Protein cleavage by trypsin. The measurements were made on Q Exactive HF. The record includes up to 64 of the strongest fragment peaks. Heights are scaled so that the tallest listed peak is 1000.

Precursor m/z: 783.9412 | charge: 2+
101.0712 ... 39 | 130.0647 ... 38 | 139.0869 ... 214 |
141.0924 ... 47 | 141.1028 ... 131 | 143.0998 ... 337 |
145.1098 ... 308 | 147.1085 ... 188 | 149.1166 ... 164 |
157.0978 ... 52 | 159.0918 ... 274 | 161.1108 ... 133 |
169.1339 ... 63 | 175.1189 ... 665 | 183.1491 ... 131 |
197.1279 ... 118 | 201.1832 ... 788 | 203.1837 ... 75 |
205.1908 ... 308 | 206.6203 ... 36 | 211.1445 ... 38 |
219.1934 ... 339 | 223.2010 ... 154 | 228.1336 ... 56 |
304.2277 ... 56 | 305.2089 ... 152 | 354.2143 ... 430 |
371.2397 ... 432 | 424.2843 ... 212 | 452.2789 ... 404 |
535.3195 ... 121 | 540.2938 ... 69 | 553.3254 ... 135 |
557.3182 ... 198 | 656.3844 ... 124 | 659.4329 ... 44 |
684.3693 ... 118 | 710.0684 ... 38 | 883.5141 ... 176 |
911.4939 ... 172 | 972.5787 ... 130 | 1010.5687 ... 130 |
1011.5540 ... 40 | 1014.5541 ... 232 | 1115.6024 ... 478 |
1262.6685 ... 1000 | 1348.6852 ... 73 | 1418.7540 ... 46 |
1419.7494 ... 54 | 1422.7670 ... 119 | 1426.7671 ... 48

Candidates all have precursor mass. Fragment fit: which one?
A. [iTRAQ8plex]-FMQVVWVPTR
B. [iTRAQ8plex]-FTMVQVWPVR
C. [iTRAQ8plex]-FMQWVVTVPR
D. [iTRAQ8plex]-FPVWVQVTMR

Option B, [iTRAQ8plex]-FTMVQVWPVR.

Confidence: firm, 99%
Ions assigned:
y1 175.12
y3 371.24
y4 557.32
y5 656.38
y7 883.51
y8 1014.55
y9 1115.60
b1 452.28
b2 553.33
b3 684.37
b5 911.49
b6 1010.57
y3-17 354.21
y4-17 540.29
b2-18 535.32
a1 424.28
int(PV-28) 169.13
int(PV) 197.13
int(VQ) 228.13
Q immonium 101.07
W immonium 159.09